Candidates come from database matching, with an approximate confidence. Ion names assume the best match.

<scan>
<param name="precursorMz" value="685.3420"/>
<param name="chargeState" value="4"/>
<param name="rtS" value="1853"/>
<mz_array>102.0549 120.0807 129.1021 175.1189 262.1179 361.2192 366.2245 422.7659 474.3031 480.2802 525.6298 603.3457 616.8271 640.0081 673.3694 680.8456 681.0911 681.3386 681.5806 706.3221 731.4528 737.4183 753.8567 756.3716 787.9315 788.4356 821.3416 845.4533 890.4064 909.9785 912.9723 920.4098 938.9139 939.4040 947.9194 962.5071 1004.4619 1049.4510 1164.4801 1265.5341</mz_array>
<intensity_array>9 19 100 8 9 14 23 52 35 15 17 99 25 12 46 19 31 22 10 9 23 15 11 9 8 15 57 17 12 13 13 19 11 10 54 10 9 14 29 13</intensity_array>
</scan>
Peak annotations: a1 at 102.0549 | imm. F at 120.0807 | y1 at 175.1189 | y3 at 361.2192 | y6^2 at 366.2245 | y7^2 at 422.7659 | y4 at 474.3031 | y8^2 at 480.2802 | y14^3 at 525.6298 | y5 at 603.3457 | y11^2 at 616.8271 | y17^3 at 640.0081 | y12^2 at 673.3694 | prec-H2O^4 at 680.8456 | prec-NH3^4 at 681.0911 | prec-NH3^4 13C at 681.3386 | b6 at 706.3221 | y13^2 at 737.4183 | b13^2 at 753.8567 | b7 at 821.3416 | y15^2 at 845.4533 | b16^2 at 890.4064 | y16^2 at 909.9785 | b8 at 920.4098 | b17-H2O^2 at 938.9139 | b17-NH3^2 at 939.4040 | b17^2 at 947.9194 | b18^2 at 1004.4619 | b9 at 1049.4510 | b10 at 1164.4801 | b11 at 1265.5341
Peptide: ERFGSEDVEDTKLSADDLKELVSR
Match probability: 99%
Modifications: none | Calculated monoisotopic mass: 2737.3406 Da | Share of listed intensity explained: 79% | Bonds covered: 15 of 23 | Protein: Pyruvate, phosphate dikinase (Amuc_1974, B2UNS1) | Location: 184-207 | Protein's organism: Akkermansia muciniphila | Precursor neutral mass: 2737.339 Da

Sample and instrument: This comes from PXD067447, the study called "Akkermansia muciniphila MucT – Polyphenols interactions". Sample from Akkermansia muciniphila ATCC BAA-835. Sample conditions: strain: MucT (ATCC BAA-835); material: cells; medium: basal medium; treatment: vehicle control; time: 21 h. Peptides were produced with trypsin as the protease. Spectra were recorded on Orbitrap Exploris 480 using HCD fragmentation.